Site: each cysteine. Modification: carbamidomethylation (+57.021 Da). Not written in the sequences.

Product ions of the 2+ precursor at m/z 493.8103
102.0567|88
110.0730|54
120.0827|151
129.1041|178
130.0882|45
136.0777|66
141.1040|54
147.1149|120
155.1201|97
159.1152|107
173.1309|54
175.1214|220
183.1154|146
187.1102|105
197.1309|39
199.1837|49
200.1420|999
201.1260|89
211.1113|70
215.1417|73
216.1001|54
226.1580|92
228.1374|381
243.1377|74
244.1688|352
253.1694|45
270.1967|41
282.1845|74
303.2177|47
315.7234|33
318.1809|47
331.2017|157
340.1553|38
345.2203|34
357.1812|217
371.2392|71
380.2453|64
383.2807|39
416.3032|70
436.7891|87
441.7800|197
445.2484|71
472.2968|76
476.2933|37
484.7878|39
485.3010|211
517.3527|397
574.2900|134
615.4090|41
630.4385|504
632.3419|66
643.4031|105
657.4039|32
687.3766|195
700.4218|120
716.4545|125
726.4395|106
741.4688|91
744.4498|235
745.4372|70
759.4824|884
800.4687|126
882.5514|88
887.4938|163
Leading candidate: NLEITLKR (secure)
PTMs: none
Monoisotopic mass: 985.5920 Da
Error: +14.2 ppm
Matched intensity: 52%
Backbone bonds with an ion: 7 of 7
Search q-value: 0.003
Neutral mass: 985.606 Da
Termini: one end was not made by the enzyme
Stretches of unproven order: none
Fragment ions:
102.0567|88 [E immonium]
110.0730|54 [none]
120.0827|151 [none]
129.1041|178 [none]
130.0882|45 [none]
136.0777|66 [none]
141.1040|54 [none]
147.1149|120 [none]
155.1201|97 [none]
159.1152|107 [none]
173.1309|54 [none]
175.1214|220 [y1]
183.1154|146 [none]
187.1102|105 [none]
197.1309|39 [internal IT-H2O]
199.1837|49 [none]
200.1420|999 [a2]
201.1260|89 [none]
211.1113|70 [b2-NH3]
215.1417|73 [internal IT]
216.1001|54 [none]
226.1580|92 [none]
228.1374|381 [b2]
243.1377|74 [internal LE]
244.1688|352 [none]
253.1694|45 [none]
270.1967|41 [none]
282.1845|74 [none]
303.2177|47 [y2]
315.7234|33 [y5++]
318.1809|47 [none]
331.2017|157 [none]
340.1553|38 [b3-NH3]
345.2203|34 [none]
357.1812|217 [b3]
371.2392|71 [y6-H2O++]
380.2453|64 [y6++]
383.2807|39 [none]
416.3032|70 [y3]
436.7891|87 [y7++]
441.7800|197 [none]
445.2484|71 [none]
472.2968|76 [none]
476.2933|37 [none]
484.7878|39 [none]
485.3010|211 [precursor-NH3++]
517.3527|397 [y4]
574.2900|134 [none]
615.4090|41 [none]
630.4385|504 [y5]
632.3419|66 [none]
643.4031|105 [none]
657.4039|32 [none]
687.3766|195 [none]
700.4218|120 [none]
716.4545|125 [none]
726.4395|106 [none]
741.4688|91 [y6-H2O]
744.4498|235 [none]
745.4372|70 [none]
759.4824|884 [y6]
800.4687|126 [none]
882.5514|88 [none]
887.4938|163 [none]

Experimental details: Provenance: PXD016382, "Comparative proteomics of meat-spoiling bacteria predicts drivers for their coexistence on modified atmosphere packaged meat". Conditions of this sample: material: bacterial cells; medium: meat simulation medium; time: exponential growth phase. Protease for the digest: trypsin. Run on Q Exactive HF-X, fragmented with HCD.